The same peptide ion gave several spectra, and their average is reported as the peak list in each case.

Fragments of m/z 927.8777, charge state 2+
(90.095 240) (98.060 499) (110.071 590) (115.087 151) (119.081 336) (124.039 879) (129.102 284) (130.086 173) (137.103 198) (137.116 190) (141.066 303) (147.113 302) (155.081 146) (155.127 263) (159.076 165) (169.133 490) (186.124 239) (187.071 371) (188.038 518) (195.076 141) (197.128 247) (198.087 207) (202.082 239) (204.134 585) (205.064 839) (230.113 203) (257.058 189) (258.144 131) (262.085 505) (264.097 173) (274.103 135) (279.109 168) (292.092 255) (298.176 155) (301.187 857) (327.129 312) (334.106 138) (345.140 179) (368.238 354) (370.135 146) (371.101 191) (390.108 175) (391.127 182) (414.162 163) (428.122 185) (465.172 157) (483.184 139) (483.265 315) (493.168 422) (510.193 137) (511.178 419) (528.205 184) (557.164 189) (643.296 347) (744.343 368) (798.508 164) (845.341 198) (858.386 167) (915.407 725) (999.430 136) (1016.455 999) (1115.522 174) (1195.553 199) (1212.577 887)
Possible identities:
1. GM(+15.99)GESNPVTGNTC(+58.01)DNVK(+58.01), tentative, 60%
Peaks accounted for: 141.066 is b2-64, 198.087 is b3-64, 205.064 is b2, 262.085 is b3, 327.129 is b4-64, 391.127 is b4, 414.162 is b5-64, 528.205 is b6-64

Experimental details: Source organism: Escherichia coli. For these spectra the fragmentation method was HCD.